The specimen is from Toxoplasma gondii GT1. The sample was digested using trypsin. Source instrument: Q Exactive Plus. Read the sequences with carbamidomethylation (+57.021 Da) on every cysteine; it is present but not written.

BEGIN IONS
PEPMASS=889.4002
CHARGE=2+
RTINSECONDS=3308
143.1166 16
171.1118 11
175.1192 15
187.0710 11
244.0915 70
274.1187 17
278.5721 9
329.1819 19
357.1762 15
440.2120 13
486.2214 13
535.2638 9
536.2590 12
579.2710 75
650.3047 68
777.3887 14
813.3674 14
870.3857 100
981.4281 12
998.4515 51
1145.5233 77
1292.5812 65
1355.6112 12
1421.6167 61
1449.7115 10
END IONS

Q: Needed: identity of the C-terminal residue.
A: Arginine, i.e. R.

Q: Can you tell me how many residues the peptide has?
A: Number of residues: 15.

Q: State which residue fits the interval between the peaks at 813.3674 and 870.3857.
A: The spacing comes out at 57.0183. That corresponds to glycine (G), residue mass 57.0215.

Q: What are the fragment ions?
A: 175.1192: y1 +R, 579.2710: y4 +PFC, 650.3047: y5 +A, 813.3674: y6 +Y, 870.3857: y7 +G, 998.4515: y8 +Q, 1145.5233: y9 +F, 1292.5812: y10 +F, 1421.6167: y11 +E, 187.0710: b2 +DA, 244.0915: b3 +G, 357.1762: b4 +I, 486.2214: b5 +E, 981.4281: y8-NH3, 329.1819: a4, 143.1166: GI-CO internal, 171.1118: GI internal

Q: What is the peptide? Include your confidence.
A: {"DAGIEFFQGYAPFCR": "99%"}

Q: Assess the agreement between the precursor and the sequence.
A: The theoretical value, m/z 889.4038, yields a relative error of -4.0 ppm.

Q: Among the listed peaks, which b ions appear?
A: b2, b3, b4 and b5.

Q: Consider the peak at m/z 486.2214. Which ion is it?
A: Ion: b5. m/z: 486.2214. Corresponds to the first 5 residues (DAGIE), charge 1+.